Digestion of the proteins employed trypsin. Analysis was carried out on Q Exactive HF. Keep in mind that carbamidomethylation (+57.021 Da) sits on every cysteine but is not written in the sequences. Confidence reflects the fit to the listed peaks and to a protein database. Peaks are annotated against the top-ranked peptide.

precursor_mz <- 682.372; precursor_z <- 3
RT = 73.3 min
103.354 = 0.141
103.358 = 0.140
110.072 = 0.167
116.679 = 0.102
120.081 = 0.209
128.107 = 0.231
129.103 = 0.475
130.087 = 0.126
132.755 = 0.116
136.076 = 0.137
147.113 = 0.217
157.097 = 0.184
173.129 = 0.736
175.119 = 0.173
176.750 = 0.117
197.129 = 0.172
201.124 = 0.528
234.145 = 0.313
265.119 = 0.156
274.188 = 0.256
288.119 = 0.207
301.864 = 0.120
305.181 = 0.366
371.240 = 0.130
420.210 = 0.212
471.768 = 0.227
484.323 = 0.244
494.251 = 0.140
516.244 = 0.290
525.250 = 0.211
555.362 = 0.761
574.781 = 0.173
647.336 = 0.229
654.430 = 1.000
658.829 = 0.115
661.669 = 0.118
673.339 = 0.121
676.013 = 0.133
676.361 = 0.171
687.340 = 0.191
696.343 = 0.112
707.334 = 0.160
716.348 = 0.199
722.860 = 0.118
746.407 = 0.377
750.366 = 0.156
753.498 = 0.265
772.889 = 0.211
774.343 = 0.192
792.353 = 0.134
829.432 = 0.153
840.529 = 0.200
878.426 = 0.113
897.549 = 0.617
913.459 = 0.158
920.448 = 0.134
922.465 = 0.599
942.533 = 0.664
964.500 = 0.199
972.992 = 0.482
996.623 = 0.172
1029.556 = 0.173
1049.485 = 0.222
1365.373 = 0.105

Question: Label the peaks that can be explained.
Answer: 175.119 y1, 371.240 y3, 484.323 y4, 555.362 y5, 654.430 y6, 753.498 y7, 840.529 y8, 897.549 y9, 996.623 y10, 792.353 b6, 920.448 b7, 1049.485 b8, 525.250 b8(2+), 574.781 b9(2+), 696.343 b12(2+), 774.343 b6-H2O, 516.244 b8-H2O(2+), 687.340 b12-H2O(2+), 772.889 b14-NH3(2+), 829.432 b15-NH3(2+), 265.119 a2, 136.076 Y immonium

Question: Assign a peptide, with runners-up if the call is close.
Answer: EYVREDKEVGSVVAIVPR
ID confidence: almost certain, 99%